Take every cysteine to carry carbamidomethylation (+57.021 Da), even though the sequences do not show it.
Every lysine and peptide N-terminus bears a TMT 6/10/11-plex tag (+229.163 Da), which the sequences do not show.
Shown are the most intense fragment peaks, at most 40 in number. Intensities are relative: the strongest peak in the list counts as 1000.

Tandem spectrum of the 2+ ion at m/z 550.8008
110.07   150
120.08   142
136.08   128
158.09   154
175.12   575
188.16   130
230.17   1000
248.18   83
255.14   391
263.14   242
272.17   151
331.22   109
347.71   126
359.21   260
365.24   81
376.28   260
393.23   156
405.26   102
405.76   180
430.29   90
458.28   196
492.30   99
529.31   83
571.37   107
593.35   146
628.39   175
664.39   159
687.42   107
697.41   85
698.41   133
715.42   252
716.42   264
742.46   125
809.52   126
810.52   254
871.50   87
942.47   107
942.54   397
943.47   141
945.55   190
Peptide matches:
#1 YVTAFDR, probability 0.95
Mods: only the fixed ones
Formula: C48[13C]4H78N11[15N]O14
Theoretical neutral mass: 1099.5865 Da
Share of listed intensity explained: 34%
Backbone bonds with an ion: 5 of 6
Species: Sus scrofa
Measured neutral mass: 1099.587 Da
Specificity: one end was not made by the enzyme
Stretches of unproven order: F5-D6
Identified fragments: 120.08 imm. F, 136.08 imm. Y, 158.09 y1-NH3, 175.12 y1, 230.17 cleaved tag, 365.24 a1, 393.23 b1, 492.30 b2, 593.35 b3, 664.39 b4

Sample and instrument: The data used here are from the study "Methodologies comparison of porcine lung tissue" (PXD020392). Organism: Sus scrofa domesticus. Recorded for this sample: material: lung tissue; tmt mix: control and hydrogen sulfide inhalation lung samples; fraction: fraction 4. The peptides come from proteins digested with trypsin. The peptide ions were fragmented by HCD; the mass spectrometer was Orbitrap Fusion Lumos.